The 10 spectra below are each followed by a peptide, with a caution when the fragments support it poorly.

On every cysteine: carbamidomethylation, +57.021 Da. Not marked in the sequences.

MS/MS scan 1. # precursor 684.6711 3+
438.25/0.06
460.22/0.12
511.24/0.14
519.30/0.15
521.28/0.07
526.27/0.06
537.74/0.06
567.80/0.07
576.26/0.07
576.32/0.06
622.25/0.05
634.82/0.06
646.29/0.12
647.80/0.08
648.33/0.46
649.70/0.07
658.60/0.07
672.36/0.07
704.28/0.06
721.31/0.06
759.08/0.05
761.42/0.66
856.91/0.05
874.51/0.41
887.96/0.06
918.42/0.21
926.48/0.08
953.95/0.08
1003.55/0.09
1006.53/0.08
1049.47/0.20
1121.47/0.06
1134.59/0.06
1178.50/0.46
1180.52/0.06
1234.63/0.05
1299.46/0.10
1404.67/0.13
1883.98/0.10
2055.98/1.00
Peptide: AMKDEEK[+86.0368]MEILEMQLK
Est. probability: 40%
Lower-ranked matches: none
What each peak is:
y4: 519.30
y5: 648.33
y6: 761.42
y7: 874.51
y8: 1003.55
y9: 1134.59
y9 2+: 567.80
b6: 704.28
b7: 918.42
b8: 1049.47
b9: 1178.50
b10 2+: 646.29
b11: 1404.67

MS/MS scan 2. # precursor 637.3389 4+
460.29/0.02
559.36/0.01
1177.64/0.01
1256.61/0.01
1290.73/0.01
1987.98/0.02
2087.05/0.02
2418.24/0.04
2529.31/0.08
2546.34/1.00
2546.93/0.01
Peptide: KPVK[+86.0368]DFASCHLAQAPNHVVVSR
Est. probability: 20%
Lower-ranked matches: K[+86.0368]PVKDFASCHLAQAPNHVVVSR (confidence 15%)
The site of the modification is ambiguous.
What each peak is for the leading candidate:
y4: 460.29
y5: 559.36
y11: 1177.64
y12: 1290.73
y21: 2418.24
b10: 1256.61
b17: 1987.98
b18: 2087.05
precursor: 2546.34

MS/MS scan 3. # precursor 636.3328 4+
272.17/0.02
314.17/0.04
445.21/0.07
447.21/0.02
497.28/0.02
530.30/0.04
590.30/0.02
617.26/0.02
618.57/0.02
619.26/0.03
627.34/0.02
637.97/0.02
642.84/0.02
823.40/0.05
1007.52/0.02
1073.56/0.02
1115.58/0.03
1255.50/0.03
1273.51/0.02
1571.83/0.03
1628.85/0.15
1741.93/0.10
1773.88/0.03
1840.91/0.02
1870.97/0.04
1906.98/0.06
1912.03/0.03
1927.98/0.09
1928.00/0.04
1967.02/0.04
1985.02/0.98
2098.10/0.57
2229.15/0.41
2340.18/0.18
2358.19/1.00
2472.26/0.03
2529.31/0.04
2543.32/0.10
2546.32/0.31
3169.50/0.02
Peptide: AIEMLGGELGSK[+72.0211]KPVHPNDHVNK
Est. probability: 80%
Lower-ranked matches: AIEMLGGELGSKK[+72.0211]PVHPNDHVNK (confidence 5%)
The site of the modification is ambiguous.
What each peak is for the leading candidate:
y4: 497.28
y7: 823.40
y11 2+: 642.84
y13: 1571.83
y14: 1628.85
y15: 1741.93
y16: 1870.97
y17: 1928.00
y18: 1985.02
y19: 2098.10
y20: 2229.15
y21: 2358.19
y21 4+: 590.30
y22 4+: 618.57
b3: 314.17
b4: 445.21
y18-H2O: 1967.02
y21-H2O: 2340.18

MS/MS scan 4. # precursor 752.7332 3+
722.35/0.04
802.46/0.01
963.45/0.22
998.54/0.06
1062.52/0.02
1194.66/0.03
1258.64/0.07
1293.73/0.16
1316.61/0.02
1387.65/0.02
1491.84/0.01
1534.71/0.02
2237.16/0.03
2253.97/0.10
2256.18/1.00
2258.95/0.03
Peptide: K[+72.0211]FGKHGGTIPVVPTAEFQDR
Est. probability: 20%
Lower-ranked matches: KFGK[+72.0211]HGGTIPVVPTAEFQDR (confidence 15%)
The site of the modification is ambiguous.
What each peak is for the leading candidate:
y8: 963.45
y9: 1062.52
y11: 1258.64
b9: 998.54
b11: 1194.66
b12: 1293.73
b14: 1491.84
precursor: 2256.18

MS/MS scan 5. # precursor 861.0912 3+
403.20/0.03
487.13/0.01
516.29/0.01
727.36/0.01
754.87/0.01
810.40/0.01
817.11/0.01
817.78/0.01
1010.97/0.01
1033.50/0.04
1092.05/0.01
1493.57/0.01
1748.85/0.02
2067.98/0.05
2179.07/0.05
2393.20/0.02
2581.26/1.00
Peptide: MGK[+86.0368]ITSEELHYFVQNHFTSAR
Est. probability: 40%
Lower-ranked matches: none
What each peak is:
y13 2+: 810.40
y14: 1748.85
y17 2+: 1033.50
y18: 2179.07
y19: 2393.20
b3: 403.20
b4: 516.29
precursor: 2581.26

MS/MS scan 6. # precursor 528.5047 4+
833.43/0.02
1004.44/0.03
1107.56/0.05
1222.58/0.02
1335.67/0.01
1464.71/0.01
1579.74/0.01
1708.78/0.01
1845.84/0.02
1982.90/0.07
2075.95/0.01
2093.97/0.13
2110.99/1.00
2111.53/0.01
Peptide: KHHEDEIDHHSK[+72.0211]EIER
Est. probability: 80%
Lower-ranked matches: none
What each peak is:
y6: 833.43
y8: 1107.56
y9: 1222.58
y10: 1335.67
y11: 1464.71
y12: 1579.74
y13: 1708.78
y14: 1845.84
y15: 1982.90
b8: 1004.44
precursor: 2110.99

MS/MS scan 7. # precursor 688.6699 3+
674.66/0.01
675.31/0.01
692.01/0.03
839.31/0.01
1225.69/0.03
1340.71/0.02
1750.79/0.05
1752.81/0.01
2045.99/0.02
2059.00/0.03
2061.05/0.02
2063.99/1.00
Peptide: IK[+72.0211]VEKPVVEMDGDEM[+15.9949]TR
Est. probability: 25%
Lower-ranked matches: IKVEK[+72.0211]PVVEMDGDEM[+15.9949]TR (confidence 5%)
The site of the modification is ambiguous.
What each peak is for the leading candidate:
y7: 839.31
y15: 1750.79
b10: 1225.69
b11: 1340.71
precursor: 2063.99

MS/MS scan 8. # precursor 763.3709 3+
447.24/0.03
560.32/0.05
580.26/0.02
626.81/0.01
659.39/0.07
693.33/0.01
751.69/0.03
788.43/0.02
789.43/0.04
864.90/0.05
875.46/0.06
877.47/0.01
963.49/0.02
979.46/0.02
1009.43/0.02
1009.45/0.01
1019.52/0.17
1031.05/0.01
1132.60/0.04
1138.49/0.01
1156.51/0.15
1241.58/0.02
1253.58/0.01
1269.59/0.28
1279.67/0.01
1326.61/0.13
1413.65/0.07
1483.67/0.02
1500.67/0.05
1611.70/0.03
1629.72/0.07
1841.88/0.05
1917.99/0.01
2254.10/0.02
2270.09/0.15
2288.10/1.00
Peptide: DPK[+114.0429]HCQEFLGSSEVINWK
Est. probability: 90%
Lower-ranked matches: none
PTMs: a diglycine remnant of ubiquitin on K3
Calculated monoisotopic mass: 2287.0692 Da
Bond coverage: 9 of 17
Order not fixed by the main ion series: D1-E7, N16-K18
What each peak is:
y3: 447.24
y4: 560.32
y5: 659.39
y6: 788.43
y7: 875.46
y9: 1019.52
y10: 1132.60
y11: 1279.67
b7: 1009.43
b8: 1156.51
b9: 1269.59
b10: 1326.61
b11: 1413.65
b12: 1500.67
b13: 1629.72
b14 2+: 864.90
b15: 1841.88
b8-H2O: 1138.49
b13-H2O: 1611.70
a9: 1241.58
precursor: 2288.10

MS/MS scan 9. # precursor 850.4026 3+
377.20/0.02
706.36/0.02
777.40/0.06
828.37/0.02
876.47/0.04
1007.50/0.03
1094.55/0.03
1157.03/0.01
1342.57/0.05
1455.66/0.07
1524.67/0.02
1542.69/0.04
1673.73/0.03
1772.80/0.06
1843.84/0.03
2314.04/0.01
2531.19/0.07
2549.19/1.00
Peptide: VHTVRDEECSELSMVADK[+86.0368]TEK
Est. probability: 40%
Lower-ranked matches: none
What each peak is:
y3: 377.20
y5: 706.36
y6: 777.40
y7: 876.47
y8: 1007.50
y9: 1094.55
y19 2+: 1157.03
b11: 1342.57
b12: 1455.66
b13: 1542.69
b14: 1673.73
b15: 1772.80
b16: 1843.84
b13-H2O: 1524.67
b14-H2O 2+: 828.37
precursor: 2549.19

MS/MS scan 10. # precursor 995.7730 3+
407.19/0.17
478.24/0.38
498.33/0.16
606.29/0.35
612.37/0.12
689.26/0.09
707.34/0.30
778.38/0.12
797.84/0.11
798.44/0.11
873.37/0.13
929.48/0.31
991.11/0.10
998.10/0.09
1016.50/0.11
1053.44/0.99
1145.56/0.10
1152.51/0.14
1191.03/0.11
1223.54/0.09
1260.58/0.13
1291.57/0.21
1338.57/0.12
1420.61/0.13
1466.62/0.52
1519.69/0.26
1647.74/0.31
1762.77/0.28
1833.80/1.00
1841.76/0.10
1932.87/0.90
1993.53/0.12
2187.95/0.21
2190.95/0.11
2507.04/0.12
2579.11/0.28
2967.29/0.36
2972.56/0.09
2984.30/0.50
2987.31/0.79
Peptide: AVIK[+86.0368]NADMSEDMQQDAVDCATQAMEK
Est. probability: 45%
Lower-ranked matches: none
What each peak is:
y3: 407.19
y4: 478.24
y5: 606.29
y6: 707.34
y7: 778.38
y9: 1053.44
y10: 1152.51
y11: 1223.54
y12: 1338.57
y13: 1466.62
y14 2+: 797.84
b4: 498.33
b5: 612.37
b7: 798.44
b8: 929.48
b9: 1016.50
b10: 1145.56
b11: 1260.58
b13: 1519.69
b14: 1647.74
b15: 1762.77
b16: 1833.80
b17: 1932.87
b23: 2579.11
b15-NH3 2+: 873.37

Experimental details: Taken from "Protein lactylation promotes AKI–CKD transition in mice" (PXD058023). Sample origin: Mus musculus. Protease used: trypsin. The mass spectrometer used for acquisition was timsTOF Pro. Where isotope peaks gave a fragment's charge, it was converted to its singly charged m/z.